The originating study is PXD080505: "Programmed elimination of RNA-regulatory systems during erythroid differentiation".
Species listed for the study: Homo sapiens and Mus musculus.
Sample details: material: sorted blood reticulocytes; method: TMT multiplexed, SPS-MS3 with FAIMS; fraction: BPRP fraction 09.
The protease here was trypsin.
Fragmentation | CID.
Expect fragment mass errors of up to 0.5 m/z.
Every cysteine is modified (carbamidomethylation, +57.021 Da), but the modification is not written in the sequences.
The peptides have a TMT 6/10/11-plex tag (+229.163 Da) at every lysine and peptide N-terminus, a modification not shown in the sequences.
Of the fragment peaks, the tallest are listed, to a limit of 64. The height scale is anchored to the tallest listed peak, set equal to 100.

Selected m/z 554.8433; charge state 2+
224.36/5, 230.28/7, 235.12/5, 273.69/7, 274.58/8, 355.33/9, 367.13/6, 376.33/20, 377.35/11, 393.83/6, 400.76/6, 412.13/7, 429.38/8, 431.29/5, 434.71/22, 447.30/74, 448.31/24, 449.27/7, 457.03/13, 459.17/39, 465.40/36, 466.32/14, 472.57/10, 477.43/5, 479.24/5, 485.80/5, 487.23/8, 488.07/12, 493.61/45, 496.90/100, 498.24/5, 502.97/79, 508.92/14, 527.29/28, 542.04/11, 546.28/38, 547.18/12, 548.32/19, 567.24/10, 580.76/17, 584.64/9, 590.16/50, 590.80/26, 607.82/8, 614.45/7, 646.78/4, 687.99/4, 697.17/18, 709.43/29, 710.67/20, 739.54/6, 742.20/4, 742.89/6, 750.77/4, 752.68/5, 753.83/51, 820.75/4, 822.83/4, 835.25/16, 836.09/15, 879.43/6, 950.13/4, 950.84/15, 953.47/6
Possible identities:
- HVALAVGGR (strong)
Modified residues: only the fixed ones
Theoretical neutral mass: 1107.6716 Da
Bond coverage: 2 of 8
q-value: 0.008
Protein: NudC domain-containing protein 2 (Nudcd2, Q9CQ48)
Residues: 51-59
Species: Mus musculus
Precursor neutral mass: 1107.672 Da
Order not fixed by the main ion series: V2-L4, A5-R9
Annotated peaks:
y5: 459.17
y5²⁺: 230.28
b1: 367.13